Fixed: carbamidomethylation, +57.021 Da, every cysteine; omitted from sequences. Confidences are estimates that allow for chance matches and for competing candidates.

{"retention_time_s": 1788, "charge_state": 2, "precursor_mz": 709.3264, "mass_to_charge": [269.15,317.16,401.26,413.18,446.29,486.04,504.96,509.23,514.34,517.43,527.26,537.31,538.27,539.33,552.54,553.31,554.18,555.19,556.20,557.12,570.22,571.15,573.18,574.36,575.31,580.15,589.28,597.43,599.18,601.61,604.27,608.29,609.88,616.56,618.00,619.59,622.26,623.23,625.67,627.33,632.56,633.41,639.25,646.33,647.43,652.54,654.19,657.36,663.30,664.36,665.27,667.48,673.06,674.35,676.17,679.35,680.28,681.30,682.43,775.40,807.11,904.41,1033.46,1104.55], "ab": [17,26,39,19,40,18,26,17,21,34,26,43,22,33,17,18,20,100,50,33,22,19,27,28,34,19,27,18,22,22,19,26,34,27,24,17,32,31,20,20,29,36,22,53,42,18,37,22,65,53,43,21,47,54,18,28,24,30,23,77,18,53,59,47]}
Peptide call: LAEAEEEEAEAAR
Probability correct: 0.99
PTMs: none | Elemental formula: C57H92N16O26 | Cleavages seen: 7 of 12 | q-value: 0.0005 | Measured neutral mass: 1416.638 Da
Annotated peaks: y3 = 317.16; y4 = 446.29; y6 = 646.33; y7 = 775.40; y8 = 904.41; y9 = 1033.46; y10 = 1104.55; b5 = 514.34; y5 or y9^2+ = 517.43

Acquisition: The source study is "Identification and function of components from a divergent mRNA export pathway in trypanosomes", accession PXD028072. Taxonomy: Trypanosoma cruzi Dm28c. Experimental condition: strain: Dm28c; genotype: wild type. Proteolysis was carried out with trypsin. The measurements were made on LTQ Orbitrap XL ETD. Fragment m/z values are accurate only to about 0.5.